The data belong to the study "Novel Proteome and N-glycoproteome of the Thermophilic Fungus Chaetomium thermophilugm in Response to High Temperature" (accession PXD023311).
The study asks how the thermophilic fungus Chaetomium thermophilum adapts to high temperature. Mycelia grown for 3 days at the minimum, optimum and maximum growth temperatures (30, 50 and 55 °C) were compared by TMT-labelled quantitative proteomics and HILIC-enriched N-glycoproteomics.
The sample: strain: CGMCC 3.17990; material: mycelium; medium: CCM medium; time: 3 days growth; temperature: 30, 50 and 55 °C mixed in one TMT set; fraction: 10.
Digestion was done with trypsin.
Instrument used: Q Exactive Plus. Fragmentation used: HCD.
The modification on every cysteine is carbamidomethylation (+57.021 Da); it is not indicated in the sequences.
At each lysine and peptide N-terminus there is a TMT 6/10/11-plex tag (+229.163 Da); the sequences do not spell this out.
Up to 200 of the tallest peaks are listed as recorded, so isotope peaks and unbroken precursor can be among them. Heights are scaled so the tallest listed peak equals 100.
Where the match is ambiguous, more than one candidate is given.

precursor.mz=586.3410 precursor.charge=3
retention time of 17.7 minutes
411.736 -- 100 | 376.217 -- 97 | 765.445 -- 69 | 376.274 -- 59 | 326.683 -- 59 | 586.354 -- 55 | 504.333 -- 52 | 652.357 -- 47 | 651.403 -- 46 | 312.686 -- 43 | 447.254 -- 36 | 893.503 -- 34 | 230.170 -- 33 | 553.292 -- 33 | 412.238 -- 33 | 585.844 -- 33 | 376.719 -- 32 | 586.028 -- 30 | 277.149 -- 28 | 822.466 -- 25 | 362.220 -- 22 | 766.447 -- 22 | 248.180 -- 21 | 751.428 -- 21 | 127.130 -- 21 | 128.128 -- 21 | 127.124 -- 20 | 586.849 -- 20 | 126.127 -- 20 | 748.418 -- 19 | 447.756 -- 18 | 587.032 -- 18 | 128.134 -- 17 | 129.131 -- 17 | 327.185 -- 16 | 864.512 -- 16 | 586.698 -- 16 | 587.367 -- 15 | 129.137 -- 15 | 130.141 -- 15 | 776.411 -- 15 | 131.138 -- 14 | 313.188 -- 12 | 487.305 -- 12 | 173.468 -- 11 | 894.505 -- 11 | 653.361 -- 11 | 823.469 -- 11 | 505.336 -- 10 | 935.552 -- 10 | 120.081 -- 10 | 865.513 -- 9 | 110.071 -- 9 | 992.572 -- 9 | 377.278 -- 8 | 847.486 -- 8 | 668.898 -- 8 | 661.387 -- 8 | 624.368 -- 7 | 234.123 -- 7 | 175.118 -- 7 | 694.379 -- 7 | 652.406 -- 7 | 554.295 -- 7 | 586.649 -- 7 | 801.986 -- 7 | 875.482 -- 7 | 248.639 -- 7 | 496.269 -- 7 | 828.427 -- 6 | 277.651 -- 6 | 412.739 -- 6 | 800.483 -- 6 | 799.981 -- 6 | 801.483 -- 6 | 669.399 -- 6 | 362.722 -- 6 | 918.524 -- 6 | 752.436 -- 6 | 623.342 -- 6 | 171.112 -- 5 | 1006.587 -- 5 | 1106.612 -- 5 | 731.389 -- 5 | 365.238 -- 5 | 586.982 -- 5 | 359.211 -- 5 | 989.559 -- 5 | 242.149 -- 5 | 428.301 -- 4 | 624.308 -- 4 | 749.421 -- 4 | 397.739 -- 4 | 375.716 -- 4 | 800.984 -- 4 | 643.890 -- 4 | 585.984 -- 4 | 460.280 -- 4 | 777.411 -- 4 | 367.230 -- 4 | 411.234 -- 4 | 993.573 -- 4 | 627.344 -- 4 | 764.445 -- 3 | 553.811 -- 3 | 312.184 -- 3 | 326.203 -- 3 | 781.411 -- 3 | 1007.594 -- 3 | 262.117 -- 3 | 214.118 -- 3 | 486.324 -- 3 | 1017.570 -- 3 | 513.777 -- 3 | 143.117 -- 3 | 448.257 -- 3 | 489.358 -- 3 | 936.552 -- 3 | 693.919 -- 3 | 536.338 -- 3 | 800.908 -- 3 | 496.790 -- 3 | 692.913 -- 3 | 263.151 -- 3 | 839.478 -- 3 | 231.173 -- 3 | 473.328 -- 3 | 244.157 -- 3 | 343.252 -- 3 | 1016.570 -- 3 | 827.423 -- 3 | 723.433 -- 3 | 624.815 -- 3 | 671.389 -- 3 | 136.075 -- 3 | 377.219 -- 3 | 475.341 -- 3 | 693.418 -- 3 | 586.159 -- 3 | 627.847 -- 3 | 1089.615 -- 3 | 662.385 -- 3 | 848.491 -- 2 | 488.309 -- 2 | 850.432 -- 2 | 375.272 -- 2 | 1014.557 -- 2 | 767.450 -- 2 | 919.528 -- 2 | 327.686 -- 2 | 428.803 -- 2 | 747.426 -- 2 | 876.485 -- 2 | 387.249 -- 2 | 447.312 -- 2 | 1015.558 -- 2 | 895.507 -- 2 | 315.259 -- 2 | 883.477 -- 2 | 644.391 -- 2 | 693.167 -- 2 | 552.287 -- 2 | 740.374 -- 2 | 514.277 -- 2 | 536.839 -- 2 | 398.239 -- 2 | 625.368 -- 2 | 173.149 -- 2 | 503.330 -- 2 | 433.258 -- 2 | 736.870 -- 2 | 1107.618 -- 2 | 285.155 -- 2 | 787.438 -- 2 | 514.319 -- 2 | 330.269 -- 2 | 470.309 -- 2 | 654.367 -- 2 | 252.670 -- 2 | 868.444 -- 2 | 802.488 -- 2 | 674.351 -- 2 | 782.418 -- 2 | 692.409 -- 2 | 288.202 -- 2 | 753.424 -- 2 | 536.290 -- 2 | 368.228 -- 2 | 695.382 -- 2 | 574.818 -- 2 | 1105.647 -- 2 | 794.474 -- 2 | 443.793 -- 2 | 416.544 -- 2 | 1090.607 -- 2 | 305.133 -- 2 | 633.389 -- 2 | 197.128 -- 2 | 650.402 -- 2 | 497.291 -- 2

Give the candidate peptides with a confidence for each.
#1 EHGVVAAVNFQK | 99%

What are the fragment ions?
110.07,immonium H
120.08,immonium F
126.13,reporter ion
127.12,reporter ion
127.13,reporter ion
128.13,reporter ion
128.13,reporter ion
129.13,reporter ion
129.14,reporter ion
130.14,reporter ion
131.14,reporter ion
143.12,internal-VA-CO
171.11,internal-VA
214.12,internal-VN
230.17,whole tag
231.17,whole tag M+1
234.12,internal-NF-CO
242.15,internal-VAA
244.16,y2-NH3 2+
248.64,b2 2+
252.67,y2 2+
262.12,internal-NF
277.15,b3 2+
277.65,b3 2+ M+1
285.16,internal-AVN
326.20,y3 2+
326.68,b4 2+
327.19,b4 2+ M+1
327.69,b4 2+ M+2
359.21,b1
376.22,b5 2+
376.27,y1
376.72,b5 2+ M+1
377.22,b5 2+ M+2
377.28,y1 M+1
411.74,b6 2+
412.24,b6 2+ M+1
412.74,b6 2+ M+2
447.25,b7 2+
447.76,b7 2+ M+1
448.26,b7 2+ M+2
486.32,y2-H2O
487.31,y2-NH3
488.31,y2-NH3 M+1
496.27,b2
496.79,b8 2+
497.29,b8 2+ M+1
504.33,y2
505.34,y2 M+1
553.29,b3
553.81,b9 2+
554.30,b3 M+1
624.37,a4
625.37,a4 M+1
627.34,b10 2+
627.85,b10 2+ M+1
633.39,y3-H2O
651.40,y3
652.36,b4
652.41,y3 M+1
653.36,b4 M+1
654.37,b4 M+2
723.43,a5
748.42,y4-NH3
749.42,y4-NH3 M+1
751.43,b5
752.44,b5 M+1
765.45,y4
766.45,y4 M+1
767.45,y4 M+2
794.47,a6
822.47,b6
823.47,b6 M+1
847.49,y5-NH3
848.49,y5-NH3 M+1
864.51,y5
865.51,a7
893.50,b7
894.51,b7 M+1
895.51,b7 M+2
918.52,y6-NH3
919.53,y6-NH3 M+1
935.55,y6
936.55,y6 M+1
989.56,y7-NH3
992.57,b8
993.57,b8 M+1
1006.59,y7
1007.59,y7 M+1
1105.65,y8
1106.61,b9
1107.62,b9 M+1

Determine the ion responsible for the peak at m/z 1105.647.
The peak at m/z 1105.647 is the ion y8, which here means the last 8 residues (VAAVNFQK), charge 1+.

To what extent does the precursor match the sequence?
With a calculated m/z of 586.3419, the error comes to -1.5 ppm.

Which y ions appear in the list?
y1, y2, y3, y4, y5, y6, y7 and y8.